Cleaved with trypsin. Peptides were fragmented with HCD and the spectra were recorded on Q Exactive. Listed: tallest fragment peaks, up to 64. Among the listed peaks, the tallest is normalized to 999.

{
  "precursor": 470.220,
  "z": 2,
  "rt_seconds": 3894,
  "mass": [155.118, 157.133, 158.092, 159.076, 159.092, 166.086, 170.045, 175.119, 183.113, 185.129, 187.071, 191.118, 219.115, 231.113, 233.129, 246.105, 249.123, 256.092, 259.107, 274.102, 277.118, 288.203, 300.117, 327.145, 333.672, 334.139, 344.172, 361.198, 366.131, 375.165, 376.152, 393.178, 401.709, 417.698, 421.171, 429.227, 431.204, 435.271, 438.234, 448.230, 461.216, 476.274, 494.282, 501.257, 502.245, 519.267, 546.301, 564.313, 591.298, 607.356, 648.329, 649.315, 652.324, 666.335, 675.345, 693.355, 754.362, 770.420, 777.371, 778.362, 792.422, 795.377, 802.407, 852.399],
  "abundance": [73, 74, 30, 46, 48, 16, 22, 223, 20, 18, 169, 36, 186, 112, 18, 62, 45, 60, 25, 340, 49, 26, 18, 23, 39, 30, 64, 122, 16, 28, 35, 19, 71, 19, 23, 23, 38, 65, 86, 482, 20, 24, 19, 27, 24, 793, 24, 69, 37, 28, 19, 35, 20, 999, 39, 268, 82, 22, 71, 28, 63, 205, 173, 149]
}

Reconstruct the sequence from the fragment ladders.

The precursor appears at m/z 470.220 with charge 2+; its neutral mass is 938.425 Da.

In the y series, reading runs from the C-terminus and begins at water plus a proton (19.018):
y1 175.119: +156.101 = R
y2 361.198: +186.079 = W
y3 448.230: +87.032 = S
y4 519.267: +71.037 = A
y5 666.335: +147.068 = F
y6 795.377: +129.042 = E
y7 852.399: +57.022 = G
From the final y ion to the whole peptide (MH+): 87.03 = S

The b series is read from the N-terminus and starts from a proton (1.007):
b ion 274.102: +273.095 = a mass that would fit C(+57.02) + L/I, or S + W
b ion 421.171: +147.069 = F

This spectrum was matched to SGEFASWR, which has a computed mass of 938.425 Da.

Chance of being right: 99%
Assigned peaks: 158.092 y1-NH3, 159.076 int. AS, 159.092 W immonium, 175.119 y1, 187.071 int. GE, 246.105 a3, 249.123 int. EF-CO, 256.092 b3-H2O, 259.107 int. EF-H2O, 274.102 b3, 277.118 int. EF, 333.672 y5++, 334.139 int. GEF, 344.172 y2-NH3, 361.198 y2, 393.178 a4, 417.698 y7-H2O++, 421.171 b4, 431.204 y3-NH3, 448.230 y3, 461.216 p-H2O++, 501.257 y4-H2O, 502.245 y4-NH3, 519.267 y4, 648.329 y5-H2O, 649.315 y5-NH3, 666.335 y5, 777.371 y6-H2O, 795.377 y6, 852.399 y7
Likely also present: M[Oxidation]VEEFIR (2+, m/z 470.23): 288.203 y2, 376.152 b3, 435.271 y3, 564.313 y4, 693.355 y5, 792.422 y6